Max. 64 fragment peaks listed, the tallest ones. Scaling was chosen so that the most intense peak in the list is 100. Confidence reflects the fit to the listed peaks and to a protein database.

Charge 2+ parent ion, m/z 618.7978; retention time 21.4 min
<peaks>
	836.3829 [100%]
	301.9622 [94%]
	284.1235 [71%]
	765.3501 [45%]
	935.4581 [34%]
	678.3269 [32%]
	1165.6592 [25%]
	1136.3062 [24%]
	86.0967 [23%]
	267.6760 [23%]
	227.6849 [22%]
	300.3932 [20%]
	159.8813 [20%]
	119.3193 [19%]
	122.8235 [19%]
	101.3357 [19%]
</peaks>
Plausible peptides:
  DSVVASGGPEYR (prob. 90%)
Chemical formula: C52H81N15O20
Theoretical neutral mass: 1235.5782 Da
Share of listed intensity explained: 48%
Protein's organism: Hordeum vulgare
Residues whose order the peaks leave open: D1-V3, G7-R12
Peak annotations: 284.1235 b3-H2O; 678.3269 y6; 765.3501 y7; 836.3829 y8; 935.4581 y9

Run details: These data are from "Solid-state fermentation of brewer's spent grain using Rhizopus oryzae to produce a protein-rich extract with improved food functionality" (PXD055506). The study's record names Hordeum vulgare and Rhizopus arrhizus. Digestion enzyme: trypsin. Measured on Q Exactive HF (HCD).